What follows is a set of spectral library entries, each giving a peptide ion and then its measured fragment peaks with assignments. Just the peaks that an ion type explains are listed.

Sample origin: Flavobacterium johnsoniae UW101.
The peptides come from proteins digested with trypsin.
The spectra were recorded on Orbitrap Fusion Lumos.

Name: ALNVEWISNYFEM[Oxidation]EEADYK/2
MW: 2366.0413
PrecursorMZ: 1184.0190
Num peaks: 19
157.133 31 a2
159.091 17 W immonium
185.128 25 b2
299.170 100 b3
310.175 42 y2
343.160 33 internal NVE
370.243 15 a4
398.238 34 b4
406.127 16 internal EM[Oxidation]E
424.152 16 internal FEM[Oxidation]
496.238 25 y4
510.257 17 b5-NH3
527.281 23 b5
553.198 13 internal FEM[Oxidation]E
625.281 18 y5
696.327 20 b6-NH3
837.362 33 y7-CH4SO
1030.391 15 y8
1477.608 33 y12-CH4SO
Confidence in the match: secure, 99%